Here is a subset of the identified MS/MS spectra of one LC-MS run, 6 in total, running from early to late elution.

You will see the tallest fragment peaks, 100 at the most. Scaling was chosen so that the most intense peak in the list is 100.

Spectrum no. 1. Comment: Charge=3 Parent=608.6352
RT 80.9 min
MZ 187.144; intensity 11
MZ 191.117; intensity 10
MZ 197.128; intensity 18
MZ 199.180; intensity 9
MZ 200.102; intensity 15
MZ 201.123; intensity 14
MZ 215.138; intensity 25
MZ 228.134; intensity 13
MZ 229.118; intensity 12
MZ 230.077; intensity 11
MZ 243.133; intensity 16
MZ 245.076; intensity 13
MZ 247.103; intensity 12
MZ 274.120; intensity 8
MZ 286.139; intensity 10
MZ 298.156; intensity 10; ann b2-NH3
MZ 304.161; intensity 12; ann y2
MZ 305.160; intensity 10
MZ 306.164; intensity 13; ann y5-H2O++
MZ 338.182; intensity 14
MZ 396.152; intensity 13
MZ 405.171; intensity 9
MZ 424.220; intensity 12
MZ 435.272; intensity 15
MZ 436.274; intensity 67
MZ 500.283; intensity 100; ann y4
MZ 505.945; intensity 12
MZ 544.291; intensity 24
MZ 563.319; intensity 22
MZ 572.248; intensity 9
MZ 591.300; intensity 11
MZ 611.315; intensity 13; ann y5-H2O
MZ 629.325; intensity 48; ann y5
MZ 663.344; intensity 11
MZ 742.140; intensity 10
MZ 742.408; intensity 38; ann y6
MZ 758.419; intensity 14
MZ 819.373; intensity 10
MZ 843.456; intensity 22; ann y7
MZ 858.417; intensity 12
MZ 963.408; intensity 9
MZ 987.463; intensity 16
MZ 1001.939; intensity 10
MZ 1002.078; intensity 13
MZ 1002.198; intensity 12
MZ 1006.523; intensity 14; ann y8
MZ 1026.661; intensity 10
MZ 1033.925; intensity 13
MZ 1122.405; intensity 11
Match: WKSSGQGSYTIEPVER (90%)
Precursor error: -0.7 ppm; Explained intensity: 32%; Source protein: Chaperone protein HtpG (htpG, Q8KE61); Location: 162-177; Protein's organism: Chlorobaculum tepidum; Residues whose order the peaks leave open: W1-S8, P13-V14, E15-R16

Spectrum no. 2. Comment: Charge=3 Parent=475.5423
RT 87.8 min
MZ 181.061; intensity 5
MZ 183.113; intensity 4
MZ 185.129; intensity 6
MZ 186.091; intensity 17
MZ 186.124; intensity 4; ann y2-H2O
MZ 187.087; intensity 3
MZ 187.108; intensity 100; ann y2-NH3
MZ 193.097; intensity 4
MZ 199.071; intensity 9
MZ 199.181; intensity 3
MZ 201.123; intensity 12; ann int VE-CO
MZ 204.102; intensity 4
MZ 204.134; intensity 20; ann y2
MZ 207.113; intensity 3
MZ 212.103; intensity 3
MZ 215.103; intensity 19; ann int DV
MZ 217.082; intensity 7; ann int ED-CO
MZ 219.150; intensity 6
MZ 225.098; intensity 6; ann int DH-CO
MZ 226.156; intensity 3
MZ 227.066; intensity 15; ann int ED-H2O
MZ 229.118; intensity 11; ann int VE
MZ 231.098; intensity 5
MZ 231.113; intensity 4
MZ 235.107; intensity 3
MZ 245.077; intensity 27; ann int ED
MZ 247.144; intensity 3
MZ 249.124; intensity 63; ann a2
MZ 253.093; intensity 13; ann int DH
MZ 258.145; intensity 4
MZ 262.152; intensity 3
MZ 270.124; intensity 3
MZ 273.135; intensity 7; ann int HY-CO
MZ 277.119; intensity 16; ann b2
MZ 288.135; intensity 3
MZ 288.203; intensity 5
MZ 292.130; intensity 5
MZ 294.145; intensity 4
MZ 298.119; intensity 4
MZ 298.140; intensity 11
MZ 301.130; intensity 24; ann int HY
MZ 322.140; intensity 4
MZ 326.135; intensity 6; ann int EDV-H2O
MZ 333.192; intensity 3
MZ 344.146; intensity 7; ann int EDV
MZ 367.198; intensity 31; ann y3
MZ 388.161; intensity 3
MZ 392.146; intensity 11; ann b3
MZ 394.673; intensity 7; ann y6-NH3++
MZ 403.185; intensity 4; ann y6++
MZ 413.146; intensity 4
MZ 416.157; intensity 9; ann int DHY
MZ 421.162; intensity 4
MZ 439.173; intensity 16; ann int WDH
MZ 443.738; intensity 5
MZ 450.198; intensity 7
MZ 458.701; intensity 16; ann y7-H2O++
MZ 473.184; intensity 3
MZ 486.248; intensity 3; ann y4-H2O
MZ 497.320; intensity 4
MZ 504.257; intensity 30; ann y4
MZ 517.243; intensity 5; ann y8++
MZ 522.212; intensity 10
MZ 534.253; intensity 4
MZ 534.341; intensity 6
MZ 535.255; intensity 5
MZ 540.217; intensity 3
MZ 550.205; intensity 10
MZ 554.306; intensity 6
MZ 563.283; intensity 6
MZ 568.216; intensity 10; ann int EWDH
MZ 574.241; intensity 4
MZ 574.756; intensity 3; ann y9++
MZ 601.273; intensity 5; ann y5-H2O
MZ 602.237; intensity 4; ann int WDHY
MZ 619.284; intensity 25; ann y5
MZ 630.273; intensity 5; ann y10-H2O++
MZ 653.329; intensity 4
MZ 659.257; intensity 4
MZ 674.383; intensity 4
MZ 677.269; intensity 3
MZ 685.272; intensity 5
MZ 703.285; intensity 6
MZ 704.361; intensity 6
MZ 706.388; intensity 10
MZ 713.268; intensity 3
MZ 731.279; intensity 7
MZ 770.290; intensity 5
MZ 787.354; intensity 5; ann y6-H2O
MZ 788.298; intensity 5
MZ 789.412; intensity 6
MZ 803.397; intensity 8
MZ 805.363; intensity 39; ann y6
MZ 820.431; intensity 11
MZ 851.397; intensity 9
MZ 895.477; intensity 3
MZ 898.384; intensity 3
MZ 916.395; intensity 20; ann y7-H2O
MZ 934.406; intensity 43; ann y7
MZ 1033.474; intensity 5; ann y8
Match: FEDVEWDHYGK (99%)
Precursor error: +0.4 ppm; Explained intensity: 67%; Source protein: corrinoid adenosyltransferase (btuR, Q8KDV3); Location: 55-65; Protein's organism: Chlorobaculum tepidum; Residues whose order the peaks leave open: F1-E2, G10-K11

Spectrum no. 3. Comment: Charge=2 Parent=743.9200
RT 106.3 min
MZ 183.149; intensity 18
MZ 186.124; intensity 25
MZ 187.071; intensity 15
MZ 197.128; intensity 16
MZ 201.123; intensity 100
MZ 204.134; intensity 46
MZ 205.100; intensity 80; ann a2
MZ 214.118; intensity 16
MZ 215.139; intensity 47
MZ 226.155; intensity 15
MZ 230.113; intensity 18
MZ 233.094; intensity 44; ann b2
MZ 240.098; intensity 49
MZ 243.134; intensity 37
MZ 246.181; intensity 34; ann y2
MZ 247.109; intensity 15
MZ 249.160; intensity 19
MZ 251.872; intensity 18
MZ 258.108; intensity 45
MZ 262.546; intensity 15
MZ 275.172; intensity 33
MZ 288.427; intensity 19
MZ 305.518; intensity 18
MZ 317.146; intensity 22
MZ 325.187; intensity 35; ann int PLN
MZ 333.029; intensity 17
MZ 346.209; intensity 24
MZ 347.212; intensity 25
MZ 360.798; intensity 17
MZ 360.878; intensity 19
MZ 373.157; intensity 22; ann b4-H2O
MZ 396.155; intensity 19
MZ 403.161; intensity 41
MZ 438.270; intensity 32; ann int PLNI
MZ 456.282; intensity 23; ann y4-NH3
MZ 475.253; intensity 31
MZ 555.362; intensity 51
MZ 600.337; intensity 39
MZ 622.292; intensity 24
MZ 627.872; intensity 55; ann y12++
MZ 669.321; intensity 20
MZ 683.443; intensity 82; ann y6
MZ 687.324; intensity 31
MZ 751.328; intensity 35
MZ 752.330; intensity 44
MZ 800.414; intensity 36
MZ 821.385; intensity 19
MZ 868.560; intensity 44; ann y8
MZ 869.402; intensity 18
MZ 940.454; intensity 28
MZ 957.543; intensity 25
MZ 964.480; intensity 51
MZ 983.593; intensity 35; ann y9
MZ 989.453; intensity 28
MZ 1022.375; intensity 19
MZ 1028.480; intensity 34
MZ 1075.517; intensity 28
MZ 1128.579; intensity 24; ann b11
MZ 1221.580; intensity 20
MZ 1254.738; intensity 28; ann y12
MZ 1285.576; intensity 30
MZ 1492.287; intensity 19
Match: TMTGLDGKPLNIVK (90%)
Precursor error: +2.0 ppm; Explained intensity: 28%; Source protein: Agmatine deiminase (CT1508, Q8KCB6); Location: 255-268; Protein's organism: Chlorobaculum tepidum; Residues whose order the peaks leave open: T1-M2, T3-L5, G7-K8, P9-N11, V13-K14
Another precursor seems to contribute: TVEQYIEM[Oxidation]EAAGK/2 at m/z 742.85, with b2 (201.12), y2 (204.13), y3 (275.17), y4 (346.21), y5 (475.25), y7 (751.33)

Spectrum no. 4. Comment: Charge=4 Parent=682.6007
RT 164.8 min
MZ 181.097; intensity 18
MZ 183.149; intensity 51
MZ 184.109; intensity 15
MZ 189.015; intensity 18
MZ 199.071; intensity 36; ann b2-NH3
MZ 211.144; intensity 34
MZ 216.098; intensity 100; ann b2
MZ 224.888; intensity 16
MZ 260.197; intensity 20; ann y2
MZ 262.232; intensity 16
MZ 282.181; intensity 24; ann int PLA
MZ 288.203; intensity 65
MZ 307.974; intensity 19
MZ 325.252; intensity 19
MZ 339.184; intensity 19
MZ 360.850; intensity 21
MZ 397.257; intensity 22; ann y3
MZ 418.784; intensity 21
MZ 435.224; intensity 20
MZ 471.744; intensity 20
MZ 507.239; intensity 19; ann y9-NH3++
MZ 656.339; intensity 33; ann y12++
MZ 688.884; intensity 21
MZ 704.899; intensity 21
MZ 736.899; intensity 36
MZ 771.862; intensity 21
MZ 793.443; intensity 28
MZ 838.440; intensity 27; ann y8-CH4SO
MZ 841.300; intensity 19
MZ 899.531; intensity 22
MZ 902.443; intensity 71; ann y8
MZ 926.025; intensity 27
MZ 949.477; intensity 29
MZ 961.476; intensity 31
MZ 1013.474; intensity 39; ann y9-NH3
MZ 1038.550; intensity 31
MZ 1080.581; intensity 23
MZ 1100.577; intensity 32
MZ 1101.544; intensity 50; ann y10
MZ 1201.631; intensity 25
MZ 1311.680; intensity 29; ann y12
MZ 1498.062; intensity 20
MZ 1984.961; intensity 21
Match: SQTPISIHEFLYPLAQGM[Oxidation]DSVHLK (90%)
Precursor error: -0.0 ppm; Explained intensity: 38%; Source protein: Tyrosine--tRNA ligase (tyrS, Q8KEW9); Location: 164-187; Protein's organism: Chlorobaculum tepidum; Residues whose order the peaks leave open: S1-Q2, T3-Y12, P13-L14, A15-Q16, G17-V21, L23-K24

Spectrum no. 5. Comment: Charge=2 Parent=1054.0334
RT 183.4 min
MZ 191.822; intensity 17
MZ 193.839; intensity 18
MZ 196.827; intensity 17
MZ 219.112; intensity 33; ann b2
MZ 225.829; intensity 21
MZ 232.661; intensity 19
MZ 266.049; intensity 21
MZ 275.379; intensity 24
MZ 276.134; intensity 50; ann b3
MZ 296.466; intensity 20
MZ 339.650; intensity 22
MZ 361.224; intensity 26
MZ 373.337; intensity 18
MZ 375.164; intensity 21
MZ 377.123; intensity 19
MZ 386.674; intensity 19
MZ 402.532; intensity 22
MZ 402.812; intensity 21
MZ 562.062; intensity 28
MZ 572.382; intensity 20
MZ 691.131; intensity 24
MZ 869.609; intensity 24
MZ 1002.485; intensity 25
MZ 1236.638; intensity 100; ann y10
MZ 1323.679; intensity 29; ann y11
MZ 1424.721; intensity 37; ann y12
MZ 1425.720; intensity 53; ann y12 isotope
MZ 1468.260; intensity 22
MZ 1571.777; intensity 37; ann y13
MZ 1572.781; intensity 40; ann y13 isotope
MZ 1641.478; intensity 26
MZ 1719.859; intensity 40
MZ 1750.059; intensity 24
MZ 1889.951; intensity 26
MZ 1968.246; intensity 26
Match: FAGIFFTSPNSVQFFLER (90%)
Precursor error: -2.5 ppm; Explained intensity: 38%; Source protein: Uroporphyrinogen-III synthase (hemD, Q8KCJ3); Location: 49-66; Protein's organism: Chlorobaculum tepidum; Residues whose order the peaks leave open: F1-A2, I4-F5, P9-R18

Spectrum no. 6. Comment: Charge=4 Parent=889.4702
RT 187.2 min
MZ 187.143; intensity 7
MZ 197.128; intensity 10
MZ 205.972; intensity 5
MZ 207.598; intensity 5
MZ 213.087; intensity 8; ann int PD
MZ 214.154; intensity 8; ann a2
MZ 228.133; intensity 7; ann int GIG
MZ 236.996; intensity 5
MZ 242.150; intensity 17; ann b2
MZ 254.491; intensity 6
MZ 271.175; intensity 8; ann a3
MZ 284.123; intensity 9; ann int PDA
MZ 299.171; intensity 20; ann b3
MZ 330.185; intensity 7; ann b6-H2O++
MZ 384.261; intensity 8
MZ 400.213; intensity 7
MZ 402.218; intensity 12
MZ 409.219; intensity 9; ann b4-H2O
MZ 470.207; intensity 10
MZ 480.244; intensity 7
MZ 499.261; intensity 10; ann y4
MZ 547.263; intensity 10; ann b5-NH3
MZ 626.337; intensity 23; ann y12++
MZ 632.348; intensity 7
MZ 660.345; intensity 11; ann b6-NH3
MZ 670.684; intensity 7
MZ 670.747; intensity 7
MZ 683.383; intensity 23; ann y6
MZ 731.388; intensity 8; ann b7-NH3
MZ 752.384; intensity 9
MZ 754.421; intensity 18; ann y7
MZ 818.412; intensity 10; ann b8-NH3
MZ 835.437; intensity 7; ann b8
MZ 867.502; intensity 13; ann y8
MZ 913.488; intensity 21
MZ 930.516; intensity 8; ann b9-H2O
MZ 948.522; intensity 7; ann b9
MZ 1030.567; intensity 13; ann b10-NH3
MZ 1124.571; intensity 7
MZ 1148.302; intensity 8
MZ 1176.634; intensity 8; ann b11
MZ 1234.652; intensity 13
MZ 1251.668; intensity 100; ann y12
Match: QIGQHIASIVEDGATLQMGIGAIPDATLAALTNHK (90%)
Precursor error: -1.3 ppm; Explained intensity: 69%; Source protein: 4-hydroxybutyrate coenzyme A transferase (cat2, Q8KGD9); Location: 191-225; Protein's organism: Chlorobaculum tepidum; Residues whose order the peaks leave open: Q1-I2, Q4-S8, V10-E11, D12-I23, P24-T27, A30-L31, T32-K35

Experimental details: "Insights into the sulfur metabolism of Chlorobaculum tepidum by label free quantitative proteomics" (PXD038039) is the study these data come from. Species: Chlorobaculum tepidum TLS. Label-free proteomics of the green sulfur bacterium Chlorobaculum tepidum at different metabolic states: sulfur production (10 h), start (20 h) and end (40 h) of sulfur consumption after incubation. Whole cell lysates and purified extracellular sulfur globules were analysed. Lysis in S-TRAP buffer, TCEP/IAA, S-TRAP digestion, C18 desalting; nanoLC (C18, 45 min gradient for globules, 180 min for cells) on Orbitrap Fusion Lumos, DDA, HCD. Conditions of this sample: material: whole cell lysate; time: 40 hours post incubation. The proteins were cleaved with trypsin. Ion dissociation was performed by HCD.